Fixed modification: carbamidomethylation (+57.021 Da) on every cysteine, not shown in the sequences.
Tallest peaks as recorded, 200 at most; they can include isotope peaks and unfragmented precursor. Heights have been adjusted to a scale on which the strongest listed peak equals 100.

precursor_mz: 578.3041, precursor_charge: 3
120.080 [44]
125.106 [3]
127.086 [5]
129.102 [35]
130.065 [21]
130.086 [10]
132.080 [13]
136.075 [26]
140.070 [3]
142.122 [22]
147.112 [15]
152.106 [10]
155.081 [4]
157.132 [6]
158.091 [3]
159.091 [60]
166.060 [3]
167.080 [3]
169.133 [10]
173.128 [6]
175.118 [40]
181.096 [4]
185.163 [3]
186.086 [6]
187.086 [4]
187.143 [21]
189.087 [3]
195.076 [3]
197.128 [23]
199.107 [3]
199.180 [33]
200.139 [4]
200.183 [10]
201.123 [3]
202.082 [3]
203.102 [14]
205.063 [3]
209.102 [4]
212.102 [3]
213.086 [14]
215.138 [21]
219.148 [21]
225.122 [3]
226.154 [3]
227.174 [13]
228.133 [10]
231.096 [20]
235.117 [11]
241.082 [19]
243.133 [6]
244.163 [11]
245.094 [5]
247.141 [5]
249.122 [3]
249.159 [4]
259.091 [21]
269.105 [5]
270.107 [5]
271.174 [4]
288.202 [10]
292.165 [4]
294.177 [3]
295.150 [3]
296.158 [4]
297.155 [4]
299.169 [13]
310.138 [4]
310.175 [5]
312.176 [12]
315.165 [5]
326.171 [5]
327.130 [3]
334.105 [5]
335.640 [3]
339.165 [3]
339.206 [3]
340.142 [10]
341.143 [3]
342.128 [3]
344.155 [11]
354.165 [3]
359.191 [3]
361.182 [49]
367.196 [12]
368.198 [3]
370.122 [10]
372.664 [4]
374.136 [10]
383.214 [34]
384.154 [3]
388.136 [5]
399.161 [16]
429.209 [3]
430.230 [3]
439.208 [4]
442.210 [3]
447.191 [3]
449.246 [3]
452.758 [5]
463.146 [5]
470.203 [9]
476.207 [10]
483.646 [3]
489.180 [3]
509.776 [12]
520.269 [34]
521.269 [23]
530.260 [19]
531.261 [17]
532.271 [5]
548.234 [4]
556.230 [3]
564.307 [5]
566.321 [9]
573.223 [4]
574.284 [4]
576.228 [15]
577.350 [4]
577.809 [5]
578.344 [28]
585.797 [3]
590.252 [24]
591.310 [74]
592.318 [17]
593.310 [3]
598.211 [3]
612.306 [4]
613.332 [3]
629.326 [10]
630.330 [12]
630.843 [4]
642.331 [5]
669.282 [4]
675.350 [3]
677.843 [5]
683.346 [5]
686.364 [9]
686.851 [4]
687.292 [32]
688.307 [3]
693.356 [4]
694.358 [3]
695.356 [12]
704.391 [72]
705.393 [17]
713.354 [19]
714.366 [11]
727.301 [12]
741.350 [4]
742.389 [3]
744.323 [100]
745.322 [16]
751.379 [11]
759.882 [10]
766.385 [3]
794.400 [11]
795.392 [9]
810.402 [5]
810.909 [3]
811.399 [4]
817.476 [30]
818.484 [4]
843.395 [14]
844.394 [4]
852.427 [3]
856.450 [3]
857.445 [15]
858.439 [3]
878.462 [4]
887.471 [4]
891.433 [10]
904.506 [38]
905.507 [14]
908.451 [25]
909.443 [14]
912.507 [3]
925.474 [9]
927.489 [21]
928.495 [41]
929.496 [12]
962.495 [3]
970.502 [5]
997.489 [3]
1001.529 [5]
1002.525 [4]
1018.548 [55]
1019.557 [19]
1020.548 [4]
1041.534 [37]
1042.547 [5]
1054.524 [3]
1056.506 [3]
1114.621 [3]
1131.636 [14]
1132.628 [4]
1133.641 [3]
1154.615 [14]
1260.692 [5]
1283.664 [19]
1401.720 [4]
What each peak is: 158.091 y1-NH3+, 175.118 y1+, 187.143 a2+, 197.128 b2-H2O+, 215.138 b2+, 295.150 y2-NH3+, 296.158 y5++, 297.155 internal LNS-H2O, 312.176 y2+, 315.165 internal LNS, 326.171 b3-H2O+, 370.122 internal EEE-H2O, 383.214 y3+, 388.136 internal EEE, 452.758 y8++, 489.180 internal TEEE, 509.776 y9++, 520.269 y4+, 521.269 y4+ M+1, 566.321 y10++, 574.284 y5-NH3+, 591.310 y5+, 592.318 y5+ M+1, 630.843 y11++, 686.364 y12-H2O++, 686.851 y12-NH3++, 695.356 y12++, 704.391 y6+, 705.393 y6+ M+1, 751.379 y13-NH3++, 759.882 y13++, 810.402 y14++, 810.909 y14++ M+1, 817.476 y7+, 818.484 y7+ M+1, 887.471 y8-NH3+, 904.506 y8+, 905.507 y8+ M+1, 1001.529 y9-NH3+, 1002.525 y9-NH3+ M+1, 1018.548 y9+, 1019.557 y9+ M+1, 1131.636 y10+
Proposed sequence: LTEEELNSLIAHAHR 99%
Precursor mass error: +0.0 ppm | Matched intensity: 31% | Bond coverage: 14 of 14 | Source protein: MICOS complex subunit MIC60 (MEDL_49631, A0A8S3TUH2) | Protein's organism: Mytilus edulis | Precursor neutral mass: 1731.890 Da
Probable co-eluting peptide: TKEPHTYLAIEWVGPNDGER, charge 4, m/z 578.79; its peaks: 359.191 b3+, 361.182 y3+, 476.207 y4+, 590.252 y5+, 744.323 y7+, 843.395 y8+, 1041.534 b9+, 1154.615 b10+, 1283.664 b11+

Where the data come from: The sample was sourced from Mytilus edulis. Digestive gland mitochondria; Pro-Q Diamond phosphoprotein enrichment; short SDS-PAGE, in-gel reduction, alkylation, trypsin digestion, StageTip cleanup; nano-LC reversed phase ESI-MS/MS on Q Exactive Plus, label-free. The digesting enzyme was trypsin.